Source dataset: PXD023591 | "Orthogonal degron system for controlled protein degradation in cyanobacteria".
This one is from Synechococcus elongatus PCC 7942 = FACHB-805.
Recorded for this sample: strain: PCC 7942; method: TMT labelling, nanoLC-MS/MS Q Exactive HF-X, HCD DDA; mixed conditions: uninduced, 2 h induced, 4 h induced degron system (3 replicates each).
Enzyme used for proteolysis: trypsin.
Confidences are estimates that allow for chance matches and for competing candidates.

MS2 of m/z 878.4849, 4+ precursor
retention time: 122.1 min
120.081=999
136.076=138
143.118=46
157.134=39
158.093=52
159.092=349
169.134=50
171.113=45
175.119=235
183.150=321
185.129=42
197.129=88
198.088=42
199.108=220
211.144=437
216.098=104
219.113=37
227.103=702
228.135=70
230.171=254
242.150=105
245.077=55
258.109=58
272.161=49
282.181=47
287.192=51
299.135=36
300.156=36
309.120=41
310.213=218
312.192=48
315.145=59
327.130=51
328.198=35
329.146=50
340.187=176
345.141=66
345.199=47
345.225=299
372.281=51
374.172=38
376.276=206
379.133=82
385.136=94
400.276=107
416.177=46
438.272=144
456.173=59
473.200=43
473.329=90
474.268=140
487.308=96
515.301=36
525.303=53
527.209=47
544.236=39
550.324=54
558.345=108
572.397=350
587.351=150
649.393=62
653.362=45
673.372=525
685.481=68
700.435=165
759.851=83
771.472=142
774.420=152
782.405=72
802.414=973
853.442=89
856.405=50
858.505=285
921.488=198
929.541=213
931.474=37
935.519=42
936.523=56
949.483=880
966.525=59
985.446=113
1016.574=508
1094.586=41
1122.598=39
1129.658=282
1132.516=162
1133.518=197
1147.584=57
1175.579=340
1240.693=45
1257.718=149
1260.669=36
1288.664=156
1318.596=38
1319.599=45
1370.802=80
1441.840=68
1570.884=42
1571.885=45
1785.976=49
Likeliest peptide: (tmt)-GISADEFPELPLVQSQEALQLSASALIEGLR
Reliability: almost certain, 99%
Alternative assignments: none found
Share of listed intensity explained: 79%
Bond coverage: 24 of 30
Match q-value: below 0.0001
Order taken from the database: P8-E9, P11-Q14, S15-Q16, G29-L30
Fragment assignments: 175.119 (y1); 345.225 (y3); 474.268 (y4); 587.351 (y5); 700.435 (y6); 771.472 (y7); 858.505 (y8); 929.541 (y9); 1016.574 (y10); 1129.658 (y11); 1257.718 (y12); 1370.802 (y13); 1441.840 (y14); 1570.884 (y15); 1785.976 (y17); 287.192 (b1); 400.276 (b2); 487.308 (b3); 558.345 (b4); 673.372 (b5); 802.414 (b6); 949.483 (b7); 1175.579 (b9); 1288.664 (b10); 158.093 (y1-NH3); 328.198 (y3-NH3); 1240.693 (y12-NH3); 931.474 (b7-H2O); 372.281 (a2); 774.420 (a6); 921.488 (a7); 1147.584 (a9); 1260.669 (a10); 143.118 (int GL-CO); 157.134 (int AL-CO); 171.113 (int GL); 183.150 (int LP-CO); 185.129 (int AL); 198.088 (int QS-H2O); 199.108 (int PE-CO); 211.144 (int LP); 216.098 (int QS); 227.103 (int PE); 228.135 (int VQ); 242.150 (int LQ); 245.077 (int DE); 258.109 (int QE); 272.161 (int ISA); 300.156 (int IEG); 310.213 (int PLV); 327.130 (int SQE-H2O); 329.146 (int QEA); 340.187 (int PEL); 345.141 (int SQE); 374.172 (int EFP); 416.177 (int SQEA); 438.272 (int PLVQ); 473.200 (int QSQE); 525.303 (int PLVQS); 550.324 (int PELPL); 649.393 (int PELPLV); 653.362 (int PLVQSQ); 120.081 (F immonium); 230.171 (whole tag); 1571.885 (y15 M+1)